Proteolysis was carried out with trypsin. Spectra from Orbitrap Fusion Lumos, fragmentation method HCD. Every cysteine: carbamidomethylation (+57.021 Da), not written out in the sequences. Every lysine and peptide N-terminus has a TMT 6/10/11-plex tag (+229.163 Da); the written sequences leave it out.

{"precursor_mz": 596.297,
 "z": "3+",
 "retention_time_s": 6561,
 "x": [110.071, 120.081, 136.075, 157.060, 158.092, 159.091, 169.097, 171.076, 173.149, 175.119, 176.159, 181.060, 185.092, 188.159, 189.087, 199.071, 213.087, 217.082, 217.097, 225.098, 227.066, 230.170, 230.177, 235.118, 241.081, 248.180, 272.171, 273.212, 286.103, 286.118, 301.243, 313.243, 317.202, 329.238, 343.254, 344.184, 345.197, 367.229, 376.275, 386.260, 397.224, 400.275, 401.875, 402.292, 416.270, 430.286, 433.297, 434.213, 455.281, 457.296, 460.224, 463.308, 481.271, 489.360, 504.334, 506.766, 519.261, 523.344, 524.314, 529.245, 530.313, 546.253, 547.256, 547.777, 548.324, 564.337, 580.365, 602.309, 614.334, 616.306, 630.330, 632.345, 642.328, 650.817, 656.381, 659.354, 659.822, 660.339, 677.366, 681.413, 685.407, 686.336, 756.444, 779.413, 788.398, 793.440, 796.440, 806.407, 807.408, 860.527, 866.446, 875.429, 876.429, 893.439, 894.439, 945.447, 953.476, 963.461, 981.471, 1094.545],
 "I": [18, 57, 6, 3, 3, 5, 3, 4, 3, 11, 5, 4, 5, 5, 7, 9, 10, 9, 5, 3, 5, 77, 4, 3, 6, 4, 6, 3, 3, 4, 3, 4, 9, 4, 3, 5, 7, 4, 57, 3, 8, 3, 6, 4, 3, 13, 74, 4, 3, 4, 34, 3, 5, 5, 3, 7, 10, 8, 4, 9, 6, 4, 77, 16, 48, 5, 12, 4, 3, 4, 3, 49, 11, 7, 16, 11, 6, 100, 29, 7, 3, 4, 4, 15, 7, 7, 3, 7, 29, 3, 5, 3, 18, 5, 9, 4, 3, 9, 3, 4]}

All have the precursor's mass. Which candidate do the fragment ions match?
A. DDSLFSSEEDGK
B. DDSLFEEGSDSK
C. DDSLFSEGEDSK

The answer is A.

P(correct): 99%
Peak assignments:
imm(F): 120.081
internal-SE-CO: 189.087
internal-SE-H2O: 199.071
internal-SE: 217.082
tag ion: 230.170
a1: 317.202
b1: 345.197
y1: 376.275
y2-NH3: 416.270
y2: 433.297
b2: 460.224
a3: 519.261
b3-H2O: 529.245
y3-H2O: 530.313
b3: 547.256
y3: 548.324
a4: 632.345
b4-H2O: 642.328
y4-H2O: 659.354
b4: 660.339
y4: 677.366
a5: 779.413
y5-H2O: 788.398
y5: 806.407
b5: 807.408
a6: 866.446
y6-H2O: 875.429
b6-H2O: 876.429
y6: 893.439
b6: 894.439
a7: 953.476
b7-H2O: 963.461
b7: 981.471
Probably co-isolated: SIPEHWDHSAVPDTGFK, 4+, precursor 596.06. Ions: b2 430.286, y2 523.344, y3 580.365, b4 656.381, y4 681.413, b5 793.440, y5 796.440, b7 1094.545